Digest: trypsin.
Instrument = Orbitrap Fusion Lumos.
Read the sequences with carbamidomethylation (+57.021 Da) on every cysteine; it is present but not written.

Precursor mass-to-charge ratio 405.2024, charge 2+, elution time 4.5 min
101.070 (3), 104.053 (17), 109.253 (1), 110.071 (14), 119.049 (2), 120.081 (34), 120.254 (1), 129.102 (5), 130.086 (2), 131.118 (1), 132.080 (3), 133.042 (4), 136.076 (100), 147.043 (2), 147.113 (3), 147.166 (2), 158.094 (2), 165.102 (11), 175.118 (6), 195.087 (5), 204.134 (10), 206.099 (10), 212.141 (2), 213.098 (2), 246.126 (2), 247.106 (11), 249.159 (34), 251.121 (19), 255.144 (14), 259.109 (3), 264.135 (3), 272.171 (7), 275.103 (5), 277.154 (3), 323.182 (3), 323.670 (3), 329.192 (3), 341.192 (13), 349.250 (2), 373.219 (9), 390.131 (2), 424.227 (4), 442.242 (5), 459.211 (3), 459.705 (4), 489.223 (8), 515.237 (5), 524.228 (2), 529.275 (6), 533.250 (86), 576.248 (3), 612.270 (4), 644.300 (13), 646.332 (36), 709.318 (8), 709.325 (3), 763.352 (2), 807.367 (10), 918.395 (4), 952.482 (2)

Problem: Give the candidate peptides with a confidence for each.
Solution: YIM[Oxidation]GGPR
Estimated probability: 98%

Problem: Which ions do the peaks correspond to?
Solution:
- 175.118: y1
- 272.171: y2
- 329.192: y3
- 533.250: y5
- 646.332: y6
- 323.670: y6^2
- 277.154: b2
- 158.094: y1-17
- 255.144: y2-17
- 249.159: a2
- 104.053: immonium M
- 136.076: immonium Y

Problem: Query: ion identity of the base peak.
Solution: Identity of m/z 136.076: immonium Y - the immonium ion of tyrosine.

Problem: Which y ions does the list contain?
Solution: y1, y2, y3, y5 and y6.